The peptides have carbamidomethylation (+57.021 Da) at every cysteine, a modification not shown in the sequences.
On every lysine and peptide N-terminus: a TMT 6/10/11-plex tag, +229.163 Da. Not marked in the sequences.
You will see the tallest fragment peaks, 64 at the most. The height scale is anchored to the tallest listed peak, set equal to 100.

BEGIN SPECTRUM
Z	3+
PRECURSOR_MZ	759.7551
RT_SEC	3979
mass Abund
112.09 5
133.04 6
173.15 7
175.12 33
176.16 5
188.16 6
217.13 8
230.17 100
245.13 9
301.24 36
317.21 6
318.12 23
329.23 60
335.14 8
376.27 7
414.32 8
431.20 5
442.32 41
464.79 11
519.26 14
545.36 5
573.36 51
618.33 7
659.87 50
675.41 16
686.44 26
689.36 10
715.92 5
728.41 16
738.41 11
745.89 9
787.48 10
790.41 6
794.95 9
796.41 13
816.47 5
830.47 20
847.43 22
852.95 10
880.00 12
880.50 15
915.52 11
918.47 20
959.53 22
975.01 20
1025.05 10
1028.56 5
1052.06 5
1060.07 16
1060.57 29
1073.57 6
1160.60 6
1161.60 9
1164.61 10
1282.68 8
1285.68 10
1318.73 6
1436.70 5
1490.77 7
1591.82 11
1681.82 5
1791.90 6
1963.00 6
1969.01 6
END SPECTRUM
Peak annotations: 175.12 y1, 335.14 y2, 519.26 y4, 618.33 y5, 689.36 y6, 790.41 y7, 847.43 y8, 1318.73 y10, 659.87 y10^2, 1490.77 y12, 745.89 y12^2, 1591.82 y13, 796.41 y13^2, 852.95 y14^2, 918.47 y15^2, 975.01 y16^2, 329.23 b1, 442.32 b2, 573.36 b3, 686.44 b4, 787.48 b5, 959.53 b7, 1073.57 b8, 715.92 b9^2, 794.95 b11^2, 830.47 b12^2, 880.00 b13^2, 915.52 b14^2, 318.12 y2-17, 431.20 y3-17, 301.24 a1, 414.32 a2, 545.36 a3, 217.13 int. IM-28, 245.13 int. IM, 112.09 imm(R-17), 133.04 imm(C(cam)), 230.17 cleaved tag, 880.50 b13^2 isotope
Likeliest peptide: VIMITGDNKGTAVAICR
ID confidence: 99%
PTMs: only the fixed ones
Error: -13.9 ppm
Intensity explained: 77%
Cleavages seen: 15 of 16
Protein's organism: Mus musculus

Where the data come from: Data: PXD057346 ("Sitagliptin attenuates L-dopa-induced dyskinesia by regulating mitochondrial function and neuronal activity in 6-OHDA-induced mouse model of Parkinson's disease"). Sample organism: Mus musculus. Conditions of this sample: run type: fraction series; material: striatum; mixed conditions: vehicle + L-dopa and sitagliptin + L-dopa; fraction: fraction 01. The proteins were cleaved with trypsin. Mass spectrometer: Orbitrap Exploris 240. Fragmentation method: HCD.